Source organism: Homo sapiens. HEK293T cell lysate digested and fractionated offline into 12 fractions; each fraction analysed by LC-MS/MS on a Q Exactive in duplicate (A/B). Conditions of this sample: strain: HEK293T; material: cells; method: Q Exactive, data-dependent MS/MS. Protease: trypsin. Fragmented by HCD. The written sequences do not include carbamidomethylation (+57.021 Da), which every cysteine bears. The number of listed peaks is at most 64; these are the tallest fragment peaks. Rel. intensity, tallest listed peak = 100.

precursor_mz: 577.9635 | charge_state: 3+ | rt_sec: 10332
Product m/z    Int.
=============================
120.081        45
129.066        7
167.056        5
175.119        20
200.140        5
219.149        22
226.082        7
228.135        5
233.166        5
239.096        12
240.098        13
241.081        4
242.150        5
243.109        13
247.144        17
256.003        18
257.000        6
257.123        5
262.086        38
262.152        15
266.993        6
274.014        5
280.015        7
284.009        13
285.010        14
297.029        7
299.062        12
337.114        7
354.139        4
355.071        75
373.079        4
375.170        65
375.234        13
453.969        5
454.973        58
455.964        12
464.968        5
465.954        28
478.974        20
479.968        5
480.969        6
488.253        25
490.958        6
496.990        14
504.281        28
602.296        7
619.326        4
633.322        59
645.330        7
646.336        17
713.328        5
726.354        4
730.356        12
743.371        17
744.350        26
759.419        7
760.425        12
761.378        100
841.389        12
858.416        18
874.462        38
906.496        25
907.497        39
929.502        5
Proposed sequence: M(ox)NLLNQQIQEELSR [0.99]
Modifications: oxidation on M1
Calculated mass: 1730.8621 Da
Matched intensity: 51%
Bond coverage: 12 of 13
Source protein: Golgin subfamily B member 1 (GOLGB1, Q14789)
Organism: Homo sapiens
Fragment matches: 175.119 (y1), 200.140 (internal NL-CO), 228.135 (internal NL), 242.150 (internal QI), 243.109 (internal NQ), 257.123 (internal QQ), 262.086 (b2), 262.152 (y2), 375.170 (b3), 375.234 (y3), 488.253 (b4), 504.281 (y4), 602.296 (b5), 633.322 (y5), 713.328 (b6-NH3), 730.356 (b6), 743.371 (y6-H2O), 744.350 (y6-NH3), 761.378 (y6), 841.389 (b7-NH3), 858.416 (b7), 874.462 (y7), 907.497 (b8-CH4SO)